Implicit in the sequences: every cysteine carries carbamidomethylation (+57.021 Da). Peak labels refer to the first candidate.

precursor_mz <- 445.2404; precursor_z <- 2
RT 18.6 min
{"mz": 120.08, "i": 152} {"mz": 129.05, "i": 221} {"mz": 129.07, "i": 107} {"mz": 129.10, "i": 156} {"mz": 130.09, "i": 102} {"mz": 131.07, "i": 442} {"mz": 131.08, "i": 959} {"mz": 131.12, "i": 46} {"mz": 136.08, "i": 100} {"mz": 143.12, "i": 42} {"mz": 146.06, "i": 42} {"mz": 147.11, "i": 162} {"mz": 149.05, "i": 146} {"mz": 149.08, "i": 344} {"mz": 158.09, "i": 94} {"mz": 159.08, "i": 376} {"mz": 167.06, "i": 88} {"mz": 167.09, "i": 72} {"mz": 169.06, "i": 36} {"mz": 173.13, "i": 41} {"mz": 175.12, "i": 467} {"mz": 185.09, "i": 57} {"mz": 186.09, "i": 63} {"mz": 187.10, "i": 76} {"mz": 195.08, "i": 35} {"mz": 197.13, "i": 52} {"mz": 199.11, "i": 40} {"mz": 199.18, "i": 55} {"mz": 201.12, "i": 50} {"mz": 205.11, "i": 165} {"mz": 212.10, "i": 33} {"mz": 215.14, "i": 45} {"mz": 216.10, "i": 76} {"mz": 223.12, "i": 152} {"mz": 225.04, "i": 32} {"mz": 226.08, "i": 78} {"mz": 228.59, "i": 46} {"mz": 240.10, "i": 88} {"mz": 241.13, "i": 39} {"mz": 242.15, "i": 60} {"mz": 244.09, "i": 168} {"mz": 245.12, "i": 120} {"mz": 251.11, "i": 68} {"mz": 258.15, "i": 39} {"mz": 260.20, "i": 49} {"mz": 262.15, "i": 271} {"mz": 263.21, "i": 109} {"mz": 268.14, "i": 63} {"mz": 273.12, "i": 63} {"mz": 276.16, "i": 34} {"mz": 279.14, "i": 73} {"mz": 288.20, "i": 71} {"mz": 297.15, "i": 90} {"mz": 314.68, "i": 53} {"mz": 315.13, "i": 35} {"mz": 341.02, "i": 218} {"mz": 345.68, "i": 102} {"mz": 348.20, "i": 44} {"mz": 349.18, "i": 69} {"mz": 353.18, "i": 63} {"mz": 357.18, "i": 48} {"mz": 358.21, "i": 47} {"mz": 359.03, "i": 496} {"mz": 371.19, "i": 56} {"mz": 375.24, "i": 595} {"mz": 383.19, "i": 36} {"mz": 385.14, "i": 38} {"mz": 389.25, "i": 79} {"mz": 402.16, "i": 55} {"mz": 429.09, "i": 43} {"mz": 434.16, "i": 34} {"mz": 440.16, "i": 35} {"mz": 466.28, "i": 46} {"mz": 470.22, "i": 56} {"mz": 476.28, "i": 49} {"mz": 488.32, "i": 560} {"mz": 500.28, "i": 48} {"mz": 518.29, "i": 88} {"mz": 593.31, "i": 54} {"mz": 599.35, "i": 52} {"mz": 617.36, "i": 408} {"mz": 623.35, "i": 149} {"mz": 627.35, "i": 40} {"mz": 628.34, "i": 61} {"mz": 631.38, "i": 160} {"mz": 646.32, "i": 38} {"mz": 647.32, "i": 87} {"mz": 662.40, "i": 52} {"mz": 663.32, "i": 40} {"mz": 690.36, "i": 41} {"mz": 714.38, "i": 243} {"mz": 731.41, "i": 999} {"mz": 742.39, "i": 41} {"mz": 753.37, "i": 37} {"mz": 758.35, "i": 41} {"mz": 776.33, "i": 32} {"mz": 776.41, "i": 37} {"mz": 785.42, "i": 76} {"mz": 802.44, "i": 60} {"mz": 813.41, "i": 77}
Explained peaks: 175.12 = y1 | 262.15 = y2 | 375.24 = y3 | 488.32 = y4 | 617.36 = y5 | 731.41 = y6 | 802.44 = y7 | 159.08 = b2 | 273.12 = b3 | 402.16 = b4 | 158.09 = y1-17 | 358.21 = y3-17 | 599.35 = y5-18 | 714.38 = y6-17 | 785.42 = y7-17 | 385.14 = b4-17 | 131.08 = a2 | 245.12 = a3 | 173.13 = internal LS-28 | 186.09 = internal AN | 201.12 = internal LS | 216.10 = internal NE-28 | 226.08 = internal NE-18 | 244.09 = internal NE | 315.13 = internal ANE | 357.18 = internal NEL
Top candidate: SANELLSR
P(correct): 0.99
Precursor error: -0.3 ppm | Matched intensity: 48% | Bond coverage: 7 of 7 | From protein: Rootletin (CROCC, Q5TZA2) | Measured neutral mass: 888.466 Da | Residues the ladder does not order: none

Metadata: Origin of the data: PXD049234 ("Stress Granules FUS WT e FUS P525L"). This sample is of Homo sapiens origin. Sample conditions: material: stress granule immunoprecipitate; genotype: FUS P525L; treatment: anti-GFP pull-down (GFP-G3BP1); stress: sodium arsenite 0.5 mM. enzyme=trypsin. The measurements used Orbitrap Exploris 480 as the mass spectrometer and HCD for fragmentation.